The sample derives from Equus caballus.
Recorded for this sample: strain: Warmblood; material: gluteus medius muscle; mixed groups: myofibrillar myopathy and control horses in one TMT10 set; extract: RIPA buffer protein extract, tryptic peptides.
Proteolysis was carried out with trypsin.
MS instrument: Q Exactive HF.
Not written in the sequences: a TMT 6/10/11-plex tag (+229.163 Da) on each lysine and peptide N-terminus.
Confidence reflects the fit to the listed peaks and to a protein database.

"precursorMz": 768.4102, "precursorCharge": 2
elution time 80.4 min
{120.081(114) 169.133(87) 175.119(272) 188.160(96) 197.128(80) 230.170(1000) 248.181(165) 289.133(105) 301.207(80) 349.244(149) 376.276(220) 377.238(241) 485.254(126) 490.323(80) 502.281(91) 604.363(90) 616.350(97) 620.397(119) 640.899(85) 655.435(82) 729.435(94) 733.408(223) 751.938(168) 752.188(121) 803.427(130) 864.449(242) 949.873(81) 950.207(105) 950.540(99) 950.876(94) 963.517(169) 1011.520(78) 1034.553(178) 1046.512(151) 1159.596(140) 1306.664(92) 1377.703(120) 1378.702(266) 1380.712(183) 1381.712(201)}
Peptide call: FLNEMVAPVMR
Conf.: 99%
Runners-up: none close
Monoisotopic mass: 1534.8203 Da | Intensity explained: 55% | Backbone bonds with an ion: 8 of 10 | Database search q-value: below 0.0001 | Taxon: Equus caballus | Residues the ladder does not order: P8-M10
Fragment annotation: y1 at 175.119, y4 at 502.281, y7 at 803.427, y9 at 1046.512, y10 at 1159.596, b1 at 377.238, b2 at 490.323, b3 at 604.363, b4 at 733.408, b5 at 864.449, b6 at 963.517, b7 at 1034.553, y2-NH3 at 289.133, y4-NH3 at 485.254, a1 at 349.244, immonium F at 120.081, tag ion at 230.170